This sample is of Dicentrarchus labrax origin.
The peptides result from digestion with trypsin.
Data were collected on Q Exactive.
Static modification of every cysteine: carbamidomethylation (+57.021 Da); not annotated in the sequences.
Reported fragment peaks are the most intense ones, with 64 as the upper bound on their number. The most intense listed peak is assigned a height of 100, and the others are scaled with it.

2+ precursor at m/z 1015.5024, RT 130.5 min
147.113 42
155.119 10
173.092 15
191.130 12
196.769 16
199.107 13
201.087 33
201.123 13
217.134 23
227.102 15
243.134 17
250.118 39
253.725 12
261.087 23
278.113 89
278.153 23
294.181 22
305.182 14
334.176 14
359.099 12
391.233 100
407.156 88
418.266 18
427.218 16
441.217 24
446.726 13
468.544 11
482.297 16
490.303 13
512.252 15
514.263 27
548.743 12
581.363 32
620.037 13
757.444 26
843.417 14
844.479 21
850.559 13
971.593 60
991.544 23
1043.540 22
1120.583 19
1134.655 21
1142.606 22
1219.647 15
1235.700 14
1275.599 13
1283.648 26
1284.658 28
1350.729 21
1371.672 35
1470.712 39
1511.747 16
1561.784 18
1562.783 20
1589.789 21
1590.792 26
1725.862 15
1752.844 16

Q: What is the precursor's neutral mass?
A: 2028.990 Da; that is (m/z − 1.00728) times 2.

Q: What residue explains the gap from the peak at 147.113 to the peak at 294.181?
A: The gap is 147.068, which matches phenylalanine (F), residue mass 147.068.

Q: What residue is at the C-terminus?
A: K, lysine.

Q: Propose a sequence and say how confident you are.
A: {"NYELCDTYPTVLAVPFK": 0.99}

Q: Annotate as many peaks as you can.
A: 147.113 y1, 250.118 a2, 261.087 b2-NH3, 278.113 b2, 294.181 y2, 391.233 y3, 407.156 b3, 482.297 int(PTVLA), 490.303 y4, 581.363 int(PTVLAV), 971.593 y9, 1134.655 y10, 1235.700 y11, 1350.729 y12

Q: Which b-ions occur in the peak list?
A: b2 and b3.

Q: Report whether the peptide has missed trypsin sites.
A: There are none.